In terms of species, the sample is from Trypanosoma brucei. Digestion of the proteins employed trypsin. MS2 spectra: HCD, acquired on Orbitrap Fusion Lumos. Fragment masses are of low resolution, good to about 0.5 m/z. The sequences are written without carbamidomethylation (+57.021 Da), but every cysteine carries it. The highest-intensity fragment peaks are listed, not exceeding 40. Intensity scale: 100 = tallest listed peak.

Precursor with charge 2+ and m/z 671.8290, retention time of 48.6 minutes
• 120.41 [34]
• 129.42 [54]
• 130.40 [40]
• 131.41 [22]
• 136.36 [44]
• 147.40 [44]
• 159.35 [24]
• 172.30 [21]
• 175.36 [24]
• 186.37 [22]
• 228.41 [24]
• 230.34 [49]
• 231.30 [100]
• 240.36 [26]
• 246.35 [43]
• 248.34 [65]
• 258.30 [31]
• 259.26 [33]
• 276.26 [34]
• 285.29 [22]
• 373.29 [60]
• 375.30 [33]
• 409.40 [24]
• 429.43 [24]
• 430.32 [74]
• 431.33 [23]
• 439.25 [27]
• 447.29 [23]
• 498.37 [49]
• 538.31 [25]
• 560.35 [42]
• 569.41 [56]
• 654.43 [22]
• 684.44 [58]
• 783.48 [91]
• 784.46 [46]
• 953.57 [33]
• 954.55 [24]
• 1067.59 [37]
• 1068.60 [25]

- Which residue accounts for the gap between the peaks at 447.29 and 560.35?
  The spacing of 113.06 matches leucine or isoleucine (L/I), whose residue mass is 113.08.

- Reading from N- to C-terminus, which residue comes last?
  Lysine (K)

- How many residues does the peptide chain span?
  Number of residues: 11.

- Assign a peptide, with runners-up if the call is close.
  QFNGIVDCYVK (0.99)

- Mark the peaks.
  imm. Y = 136.36 | y1 = 147.40 | y2-H2O = 228.41 | y2 = 246.35 | a2 = 248.34 | b2-H2O = 258.30 | b2-NH3 = 259.26 | b2 = 276.26 | b3-NH3 = 373.29 | y3 = 409.40 | b4-H2O = 429.43 | b4-NH3 = 430.32 | b4-NH3 M+1 = 431.33 | b4 = 447.29 | b5 = 560.35 | y4 = 569.41 | y5 = 684.44 | y6 = 783.48 | y6 M+1 = 784.46 | y8 = 953.57 | y8 M+1 = 954.55 | y9 = 1067.59 | y9 M+1 = 1068.60

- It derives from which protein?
  ADP/ATP translocase (Tb10.61.1810, Q388C4), residues 161 to 171.